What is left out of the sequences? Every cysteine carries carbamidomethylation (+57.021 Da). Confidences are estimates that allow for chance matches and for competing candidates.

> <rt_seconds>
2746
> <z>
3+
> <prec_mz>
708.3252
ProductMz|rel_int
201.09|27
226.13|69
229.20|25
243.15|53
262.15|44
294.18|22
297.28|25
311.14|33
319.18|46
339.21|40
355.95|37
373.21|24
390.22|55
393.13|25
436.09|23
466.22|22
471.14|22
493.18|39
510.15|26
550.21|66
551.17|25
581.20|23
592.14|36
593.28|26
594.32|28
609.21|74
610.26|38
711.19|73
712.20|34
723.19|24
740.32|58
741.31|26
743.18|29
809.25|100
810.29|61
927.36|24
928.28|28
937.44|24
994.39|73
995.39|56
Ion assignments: 262.15 is y2 +SR | 319.18 is y3 +G | 390.22 is y4 +A | 550.21 is y5 +C | 809.25 is y7 +VC | 937.44 is y8 +Q | 994.39 is y9 +G | 226.13 is b3 +PGA | 339.21 is b4 +L | 510.15 is b6 +NG | 609.21 is b7 +V | 740.32 is b8 +M | 373.21 is y4-NH3 | 493.18 is b6-NH3 | 551.17 is y5 13C | 610.26 is b7 13C | 741.31 is b8 13C | 810.29 is y7 13C | 995.39 is y9 13C
First choice: PGALNGVMFNQGQVCCAGSR (prob. 0.99)
Mods: only the fixed ones
Precursor error: +1.5 ppm
Explained intensity: 60%
Bond coverage: 12 of 19
Protein's organism: Bacillus subtilis
Measured neutral mass: 2121.954 Da
Peptide ends: one end was not made by the enzyme
Residues whose order the peaks leave open: P1-A3, N5-G6, F9-Q11, V14-C15, S19-R20

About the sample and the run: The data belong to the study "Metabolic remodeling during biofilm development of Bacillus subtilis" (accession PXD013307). Taxonomy: Bacillus subtilis subsp. subtilis NCIB 3610 = ATCC 6051 = DSM 10. The sample: strain: NCIB 3610; material: pellicle biofilm cells; time: 32 h. The peptides come from proteins digested with trypsin. Fragmentation by HCD. The fragment scans are low resolution (about ±0.5 m/z).